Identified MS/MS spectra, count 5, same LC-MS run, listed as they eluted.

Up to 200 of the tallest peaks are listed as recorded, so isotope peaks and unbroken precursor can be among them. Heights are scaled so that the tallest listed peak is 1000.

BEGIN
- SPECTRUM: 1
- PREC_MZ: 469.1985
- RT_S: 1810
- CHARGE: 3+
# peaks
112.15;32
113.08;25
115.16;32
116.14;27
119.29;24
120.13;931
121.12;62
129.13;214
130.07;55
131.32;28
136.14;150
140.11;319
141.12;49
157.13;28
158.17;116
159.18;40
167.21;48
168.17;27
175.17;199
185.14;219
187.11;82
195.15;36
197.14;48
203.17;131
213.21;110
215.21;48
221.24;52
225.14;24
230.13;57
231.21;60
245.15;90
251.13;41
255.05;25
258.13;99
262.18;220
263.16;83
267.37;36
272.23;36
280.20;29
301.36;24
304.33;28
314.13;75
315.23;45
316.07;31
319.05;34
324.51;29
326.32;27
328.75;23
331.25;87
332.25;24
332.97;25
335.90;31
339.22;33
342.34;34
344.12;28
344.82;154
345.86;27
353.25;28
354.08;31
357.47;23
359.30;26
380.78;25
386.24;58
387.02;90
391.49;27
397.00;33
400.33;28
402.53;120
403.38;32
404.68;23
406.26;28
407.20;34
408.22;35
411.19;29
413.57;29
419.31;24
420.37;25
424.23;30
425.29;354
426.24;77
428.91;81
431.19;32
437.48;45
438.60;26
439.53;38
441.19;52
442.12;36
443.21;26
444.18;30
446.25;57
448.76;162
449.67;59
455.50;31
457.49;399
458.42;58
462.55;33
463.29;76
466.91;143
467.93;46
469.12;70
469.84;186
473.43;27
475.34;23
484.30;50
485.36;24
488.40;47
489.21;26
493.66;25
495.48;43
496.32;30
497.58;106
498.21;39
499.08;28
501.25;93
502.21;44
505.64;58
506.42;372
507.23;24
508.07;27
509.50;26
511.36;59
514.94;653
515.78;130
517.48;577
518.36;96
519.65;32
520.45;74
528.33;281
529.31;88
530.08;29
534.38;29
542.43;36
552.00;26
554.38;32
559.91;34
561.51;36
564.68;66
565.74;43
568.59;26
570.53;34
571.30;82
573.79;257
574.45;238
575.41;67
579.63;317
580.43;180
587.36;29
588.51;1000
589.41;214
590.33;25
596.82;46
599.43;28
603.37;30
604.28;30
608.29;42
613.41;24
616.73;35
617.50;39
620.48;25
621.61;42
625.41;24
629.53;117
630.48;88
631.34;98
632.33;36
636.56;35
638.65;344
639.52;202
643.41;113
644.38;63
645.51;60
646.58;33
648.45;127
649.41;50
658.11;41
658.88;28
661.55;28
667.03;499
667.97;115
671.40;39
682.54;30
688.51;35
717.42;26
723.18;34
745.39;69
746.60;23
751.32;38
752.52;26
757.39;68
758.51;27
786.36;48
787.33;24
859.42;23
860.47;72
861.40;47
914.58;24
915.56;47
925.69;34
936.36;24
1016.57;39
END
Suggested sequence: ETFDRNDCYSR
Reliability: 90%
Not ruled out: none in contention
Explained peaks:
Imm-F: 120.13
Imm-Y: 136.14
y1-NH3: 158.17
y1: 175.17
a2: 203.17
b2-H2O or y3(2+): 213.21
b2: 231.21
y2-NH3: 245.15
y2: 262.18
y3: 425.29
y3 M+1: 426.24
y7(2+): 457.49
y8(2+): 514.94
y4: 528.33
y4 M+1: 529.31
y9(2+): 588.51
b5-H2O: 631.34
b5-H2O M+1: 632.33
y10(2+): 638.65
y5: 643.41
y5 M+1: 644.38
y6: 757.39
y6 M+1: 758.51

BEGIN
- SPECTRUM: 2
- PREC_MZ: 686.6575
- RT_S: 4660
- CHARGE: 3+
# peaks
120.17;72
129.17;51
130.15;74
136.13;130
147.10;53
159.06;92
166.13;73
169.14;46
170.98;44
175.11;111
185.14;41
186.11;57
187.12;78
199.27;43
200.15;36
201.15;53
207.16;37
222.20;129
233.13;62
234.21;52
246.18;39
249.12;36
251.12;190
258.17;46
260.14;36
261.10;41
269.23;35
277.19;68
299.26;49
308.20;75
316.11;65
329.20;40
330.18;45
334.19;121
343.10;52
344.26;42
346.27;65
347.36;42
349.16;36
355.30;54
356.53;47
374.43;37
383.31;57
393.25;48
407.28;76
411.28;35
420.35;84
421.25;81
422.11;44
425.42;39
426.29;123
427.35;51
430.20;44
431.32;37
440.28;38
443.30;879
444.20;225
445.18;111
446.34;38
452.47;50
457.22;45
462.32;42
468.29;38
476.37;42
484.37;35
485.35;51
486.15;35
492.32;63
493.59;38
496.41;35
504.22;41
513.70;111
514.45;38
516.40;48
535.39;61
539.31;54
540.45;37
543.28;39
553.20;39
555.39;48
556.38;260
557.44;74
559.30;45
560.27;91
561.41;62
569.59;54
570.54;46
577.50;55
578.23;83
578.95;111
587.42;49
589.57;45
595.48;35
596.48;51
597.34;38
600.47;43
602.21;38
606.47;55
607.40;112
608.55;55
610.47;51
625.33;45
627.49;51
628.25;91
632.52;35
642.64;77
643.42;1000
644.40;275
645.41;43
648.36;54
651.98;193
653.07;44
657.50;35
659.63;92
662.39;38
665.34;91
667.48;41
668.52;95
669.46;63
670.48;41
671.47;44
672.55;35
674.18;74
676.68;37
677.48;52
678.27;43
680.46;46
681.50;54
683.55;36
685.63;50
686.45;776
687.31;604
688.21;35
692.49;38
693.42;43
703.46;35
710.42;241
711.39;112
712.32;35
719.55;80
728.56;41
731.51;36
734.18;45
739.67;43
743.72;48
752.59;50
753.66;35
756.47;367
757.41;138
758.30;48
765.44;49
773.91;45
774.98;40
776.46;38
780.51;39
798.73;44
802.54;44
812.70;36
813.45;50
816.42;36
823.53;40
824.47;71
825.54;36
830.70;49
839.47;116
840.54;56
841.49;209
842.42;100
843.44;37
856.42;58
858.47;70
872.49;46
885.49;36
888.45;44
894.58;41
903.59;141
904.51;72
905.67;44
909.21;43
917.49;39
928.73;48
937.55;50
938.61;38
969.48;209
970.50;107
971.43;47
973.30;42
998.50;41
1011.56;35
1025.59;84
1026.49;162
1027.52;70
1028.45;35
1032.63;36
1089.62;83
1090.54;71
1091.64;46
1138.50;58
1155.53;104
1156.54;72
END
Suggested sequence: IHGLADCMQGEM[+15.9949]ISLPGNR
Reliability: 90%
Not ruled out: none in contention
Explained peaks:
y1: 175.11
y4(2+): 222.20
b2: 251.12
b3: 308.20
y3: 346.27
y4-NH3: 426.29
y4: 443.30
y4 M+1: 444.20
b5: 492.32
b10(2+): 513.70
y5: 556.38
y5 M+1: 557.44
b11(2+): 578.23
b6: 607.40
b6 M+1: 608.55
y6: 643.42
y6 M+1: 644.40
b12(2+): 651.98
b7: 710.42
b7 M+1: 711.39
y7: 756.47
y7 M+1: 757.41
b8: 841.49
b8 M+1: 842.42
y8: 903.59
b9: 969.48
b9 M+1: 970.50
b10: 1026.49
b10 M+1: 1027.52
y9: 1032.63
y10: 1089.62
y10 M+1: 1090.54
b11: 1155.53
b11 M+1: 1156.54

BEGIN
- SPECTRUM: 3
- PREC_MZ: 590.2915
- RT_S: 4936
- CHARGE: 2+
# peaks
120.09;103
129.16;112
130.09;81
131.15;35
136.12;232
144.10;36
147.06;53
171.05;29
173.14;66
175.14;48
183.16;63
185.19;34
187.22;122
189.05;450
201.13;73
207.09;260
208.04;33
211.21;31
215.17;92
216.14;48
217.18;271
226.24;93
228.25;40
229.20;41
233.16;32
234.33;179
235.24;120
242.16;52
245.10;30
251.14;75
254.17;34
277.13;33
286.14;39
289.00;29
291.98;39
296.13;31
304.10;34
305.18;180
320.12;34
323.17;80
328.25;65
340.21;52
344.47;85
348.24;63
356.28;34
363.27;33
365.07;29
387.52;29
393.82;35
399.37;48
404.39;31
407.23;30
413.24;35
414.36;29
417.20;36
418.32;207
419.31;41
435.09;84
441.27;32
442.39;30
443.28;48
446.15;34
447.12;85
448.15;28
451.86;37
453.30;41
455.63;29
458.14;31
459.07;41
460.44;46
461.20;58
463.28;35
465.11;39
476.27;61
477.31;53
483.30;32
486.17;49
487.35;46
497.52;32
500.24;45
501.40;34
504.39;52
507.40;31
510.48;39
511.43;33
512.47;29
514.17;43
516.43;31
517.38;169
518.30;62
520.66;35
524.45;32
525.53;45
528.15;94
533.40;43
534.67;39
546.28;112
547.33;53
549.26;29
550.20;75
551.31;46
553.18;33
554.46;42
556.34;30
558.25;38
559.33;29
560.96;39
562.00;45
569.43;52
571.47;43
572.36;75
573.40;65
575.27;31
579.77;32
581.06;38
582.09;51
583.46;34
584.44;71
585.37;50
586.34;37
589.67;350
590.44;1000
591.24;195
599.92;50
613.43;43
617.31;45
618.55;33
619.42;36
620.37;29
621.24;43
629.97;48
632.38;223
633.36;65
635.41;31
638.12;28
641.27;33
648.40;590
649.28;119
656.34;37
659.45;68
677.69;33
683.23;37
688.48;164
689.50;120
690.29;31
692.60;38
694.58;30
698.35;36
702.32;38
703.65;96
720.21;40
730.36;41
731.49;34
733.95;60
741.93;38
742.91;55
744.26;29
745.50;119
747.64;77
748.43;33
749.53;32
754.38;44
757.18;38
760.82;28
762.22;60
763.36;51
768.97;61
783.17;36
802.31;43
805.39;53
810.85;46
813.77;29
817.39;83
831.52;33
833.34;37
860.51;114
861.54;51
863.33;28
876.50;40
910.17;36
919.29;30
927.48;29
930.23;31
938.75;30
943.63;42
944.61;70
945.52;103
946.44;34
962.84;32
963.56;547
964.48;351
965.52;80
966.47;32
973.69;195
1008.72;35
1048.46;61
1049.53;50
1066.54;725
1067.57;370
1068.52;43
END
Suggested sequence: ICCDLDVLASK
Reliability: 90%
Not ruled out: none in contention
Explained peaks:
y1-H2O: 129.16
y1: 147.06
a2: 189.05
b2: 217.18
y2: 234.33
y3: 305.18
b3: 320.12
a4: 407.23
b4-H2O: 417.20
y4: 418.32
y4 M+1: 419.31
b4: 435.09
y5: 517.38
y5 M+1: 518.30
y6: 632.38
y6 M+1: 633.36
y7: 745.50
b7: 762.22
y8: 860.51
y8 M+1: 861.54
y9-H2O: 945.52
y9: 963.56
y9 M+1: 964.48
y10: 1066.54
y10 M+1: 1067.57

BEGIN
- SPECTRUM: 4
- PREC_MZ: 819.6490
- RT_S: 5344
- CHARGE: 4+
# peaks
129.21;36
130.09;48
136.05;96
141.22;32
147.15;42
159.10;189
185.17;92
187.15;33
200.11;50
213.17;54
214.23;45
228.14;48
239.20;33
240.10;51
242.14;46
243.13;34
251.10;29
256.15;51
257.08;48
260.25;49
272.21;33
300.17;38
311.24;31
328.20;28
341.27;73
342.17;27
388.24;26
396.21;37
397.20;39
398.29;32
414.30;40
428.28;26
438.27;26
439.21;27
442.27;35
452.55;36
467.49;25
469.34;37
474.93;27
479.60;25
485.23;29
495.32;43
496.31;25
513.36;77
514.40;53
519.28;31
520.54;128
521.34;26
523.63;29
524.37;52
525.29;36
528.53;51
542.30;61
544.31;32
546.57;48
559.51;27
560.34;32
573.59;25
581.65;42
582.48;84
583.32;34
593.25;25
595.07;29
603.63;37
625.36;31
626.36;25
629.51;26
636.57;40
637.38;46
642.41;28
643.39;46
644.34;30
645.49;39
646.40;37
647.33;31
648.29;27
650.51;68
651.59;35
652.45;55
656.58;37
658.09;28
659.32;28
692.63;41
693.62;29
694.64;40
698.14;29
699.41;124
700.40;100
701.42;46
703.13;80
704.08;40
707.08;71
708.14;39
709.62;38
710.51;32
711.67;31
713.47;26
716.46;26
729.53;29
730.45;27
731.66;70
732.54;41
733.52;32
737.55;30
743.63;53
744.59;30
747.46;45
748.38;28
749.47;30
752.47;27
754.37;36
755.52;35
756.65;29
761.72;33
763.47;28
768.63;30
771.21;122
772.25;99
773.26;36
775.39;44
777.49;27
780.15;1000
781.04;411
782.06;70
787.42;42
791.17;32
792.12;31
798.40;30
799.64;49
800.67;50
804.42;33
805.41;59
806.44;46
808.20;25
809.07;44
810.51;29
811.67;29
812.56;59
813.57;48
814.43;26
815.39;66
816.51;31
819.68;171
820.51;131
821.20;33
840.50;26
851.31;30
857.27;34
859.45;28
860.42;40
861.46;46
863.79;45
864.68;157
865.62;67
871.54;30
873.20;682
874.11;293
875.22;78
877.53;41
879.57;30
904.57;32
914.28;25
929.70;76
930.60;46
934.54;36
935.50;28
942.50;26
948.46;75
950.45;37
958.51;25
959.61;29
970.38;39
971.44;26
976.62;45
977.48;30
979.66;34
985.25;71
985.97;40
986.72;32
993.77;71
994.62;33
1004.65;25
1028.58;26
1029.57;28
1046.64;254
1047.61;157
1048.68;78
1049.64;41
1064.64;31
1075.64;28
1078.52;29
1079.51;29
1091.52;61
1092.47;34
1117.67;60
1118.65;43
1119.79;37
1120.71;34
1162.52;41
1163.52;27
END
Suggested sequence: VIQNSTECTDAQQIWPGTWAPHIGNMHLK
Reliability: 90%
Not ruled out: none in contention
Explained peaks:
y1: 147.15
Imm-W: 159.10
a2: 185.17
b2: 213.17
y2: 260.25
b3: 341.27
y14(3+): 520.54
b5: 542.30
y15(3+): 582.48
y5: 642.41
b6: 643.39
y6: 699.41
y14-H2O(2+): 771.21
y14(2+): 780.15
y15(2+): 873.20
y9: 1046.64
y9 M+1: 1047.61
b10: 1091.52
b10 M+1: 1092.47
y10: 1117.67
y10 M+1: 1118.65
b11: 1162.52
b11 M+1: 1163.52

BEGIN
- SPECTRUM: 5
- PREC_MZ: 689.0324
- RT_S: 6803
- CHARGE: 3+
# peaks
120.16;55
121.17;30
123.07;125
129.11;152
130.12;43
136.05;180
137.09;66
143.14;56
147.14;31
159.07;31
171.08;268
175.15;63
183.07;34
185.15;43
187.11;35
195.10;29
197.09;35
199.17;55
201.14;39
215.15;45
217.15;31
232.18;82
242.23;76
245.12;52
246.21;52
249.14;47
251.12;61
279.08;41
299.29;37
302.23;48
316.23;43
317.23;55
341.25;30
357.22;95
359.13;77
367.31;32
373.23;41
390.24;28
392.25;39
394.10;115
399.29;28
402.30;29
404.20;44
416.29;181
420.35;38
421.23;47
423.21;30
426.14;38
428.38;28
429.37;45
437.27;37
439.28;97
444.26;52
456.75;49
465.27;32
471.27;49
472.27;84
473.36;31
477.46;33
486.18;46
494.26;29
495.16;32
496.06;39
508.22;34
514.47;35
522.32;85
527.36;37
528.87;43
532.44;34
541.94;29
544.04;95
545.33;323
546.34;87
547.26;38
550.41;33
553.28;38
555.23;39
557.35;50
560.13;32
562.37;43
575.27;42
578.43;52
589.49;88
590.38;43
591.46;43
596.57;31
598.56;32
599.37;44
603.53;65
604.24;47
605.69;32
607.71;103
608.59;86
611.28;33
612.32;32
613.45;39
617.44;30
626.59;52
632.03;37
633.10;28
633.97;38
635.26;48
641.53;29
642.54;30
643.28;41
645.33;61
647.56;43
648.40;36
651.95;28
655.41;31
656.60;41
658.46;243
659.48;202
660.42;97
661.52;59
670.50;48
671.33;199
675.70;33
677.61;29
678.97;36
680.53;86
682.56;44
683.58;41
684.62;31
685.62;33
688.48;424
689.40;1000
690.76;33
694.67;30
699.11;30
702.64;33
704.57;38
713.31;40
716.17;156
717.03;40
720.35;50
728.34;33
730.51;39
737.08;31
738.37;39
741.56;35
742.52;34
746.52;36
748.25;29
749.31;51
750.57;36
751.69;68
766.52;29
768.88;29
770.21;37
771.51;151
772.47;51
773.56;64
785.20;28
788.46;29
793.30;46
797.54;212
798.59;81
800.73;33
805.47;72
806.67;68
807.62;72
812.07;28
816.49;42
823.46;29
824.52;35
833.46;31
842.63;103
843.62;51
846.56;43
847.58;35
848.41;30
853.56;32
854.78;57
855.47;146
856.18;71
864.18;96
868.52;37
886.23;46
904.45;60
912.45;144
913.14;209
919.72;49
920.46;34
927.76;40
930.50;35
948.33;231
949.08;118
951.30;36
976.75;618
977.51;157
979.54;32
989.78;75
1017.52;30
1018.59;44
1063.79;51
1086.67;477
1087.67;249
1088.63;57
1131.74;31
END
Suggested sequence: LGADDYLCKPFALIEVAAR
Reliability: 90%
Not ruled out: none in contention
Explained peaks:
Imm-F: 120.16
Imm-Y: 136.05
a2: 143.14
b2: 171.08
y1: 175.15
b3: 242.23
y2: 246.21
y3: 317.23
b4: 357.22
y4: 416.29
a5: 444.26
b5: 472.27
b5 M+1: 473.36
y10(2+): 544.04
y5: 545.33
y5 M+1: 546.34
b6: 635.26
y6: 658.46
y13(2+): 716.17
a7: 720.35
y7: 771.51
y7 M+1: 772.47
y14(2+): 797.54
y8: 842.63
y8 M+1: 843.62
y16(2+): 912.45
y17(2+): 948.33
y18(2+): 976.75
b9: 979.54
y10: 1086.67
y10 M+1: 1087.67

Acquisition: The proteins underwent trypsin digestion. The spectra come from Orbitrap Fusion, and fragmentation was by HCD. Fragments were measured at unit resolution, so match them within 0.5 m/z.